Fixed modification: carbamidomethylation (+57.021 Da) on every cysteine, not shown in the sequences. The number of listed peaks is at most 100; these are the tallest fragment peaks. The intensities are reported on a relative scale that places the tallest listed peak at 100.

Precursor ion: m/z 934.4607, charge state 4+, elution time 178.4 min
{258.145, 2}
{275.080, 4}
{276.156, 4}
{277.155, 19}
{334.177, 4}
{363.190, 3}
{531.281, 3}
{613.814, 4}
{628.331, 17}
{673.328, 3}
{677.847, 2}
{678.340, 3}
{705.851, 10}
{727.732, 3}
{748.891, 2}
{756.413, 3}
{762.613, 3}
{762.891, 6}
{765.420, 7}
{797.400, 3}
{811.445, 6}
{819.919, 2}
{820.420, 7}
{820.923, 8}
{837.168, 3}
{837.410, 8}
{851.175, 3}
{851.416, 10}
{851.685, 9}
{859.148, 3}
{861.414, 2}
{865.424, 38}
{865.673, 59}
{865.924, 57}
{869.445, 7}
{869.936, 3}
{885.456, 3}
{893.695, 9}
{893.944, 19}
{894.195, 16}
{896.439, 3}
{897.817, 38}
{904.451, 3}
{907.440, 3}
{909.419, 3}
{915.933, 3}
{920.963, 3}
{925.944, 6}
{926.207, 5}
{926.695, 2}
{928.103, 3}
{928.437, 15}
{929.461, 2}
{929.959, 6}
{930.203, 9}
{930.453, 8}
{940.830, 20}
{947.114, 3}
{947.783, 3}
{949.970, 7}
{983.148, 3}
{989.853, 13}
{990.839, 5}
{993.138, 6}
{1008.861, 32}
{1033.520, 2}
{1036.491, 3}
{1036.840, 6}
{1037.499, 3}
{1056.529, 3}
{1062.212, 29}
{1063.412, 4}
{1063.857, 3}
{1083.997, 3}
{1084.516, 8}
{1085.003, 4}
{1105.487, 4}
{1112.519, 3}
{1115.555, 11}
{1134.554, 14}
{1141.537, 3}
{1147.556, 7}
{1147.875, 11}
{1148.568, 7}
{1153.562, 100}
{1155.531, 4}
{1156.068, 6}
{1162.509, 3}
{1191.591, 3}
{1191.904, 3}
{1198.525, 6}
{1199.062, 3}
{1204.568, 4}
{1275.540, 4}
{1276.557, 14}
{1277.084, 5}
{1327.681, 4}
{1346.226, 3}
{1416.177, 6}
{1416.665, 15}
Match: YIGGCCGFEPYHIRAIAEELAPERGFLPPASEK - confident
Mass error: +3.1 ppm; Cleavages seen: 20 of 32; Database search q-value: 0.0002; Observed mass: 3733.814 Da
Annotated peaks:
1153.56 y31+++
865.67 y31++++ isotope
865.92 y31++++ 2nd isotope
897.82 y24+++
865.42 y31++++
1008.86 y27+++
1062.21 y28+++
940.83 y25+++
277.16 b2+
893.94 y32++++ isotope
628.33 y6+
894.20 y32++++ 2nd isotope
1134.55 y30+++
989.85 y26+++
1115.56 y29+++
930.20 precursor-NH3++++
893.70 y32++++
820.92 y15++
930.45 precursor-NH3++++ isotope
765.42 y21+++
929.96 precursor-H2O++++
275.08 int GGC
334.18 b3+
276.16 y2+
1327.68 y12+
1204.57 b21++
1112.52 b19++
363.19 y3+
920.96 y17++
756.41 y14++
1036.49 b27+++
727.73 y20+++
1346.23 y24++
885.46 y16++
531.28 y5+
258.15 y2-H2O+

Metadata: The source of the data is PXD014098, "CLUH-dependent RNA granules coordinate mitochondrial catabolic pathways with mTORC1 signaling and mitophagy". The sample under study is from Mus musculus. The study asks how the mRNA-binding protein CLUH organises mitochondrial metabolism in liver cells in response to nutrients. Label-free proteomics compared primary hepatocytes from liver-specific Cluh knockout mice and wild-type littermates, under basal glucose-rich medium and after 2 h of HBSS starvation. The sample: material: primary hepatocytes; genotype: liver-specific Cluh knockout. Cleavage enzyme: trypsin. Instrument: Q Exactive, HCD.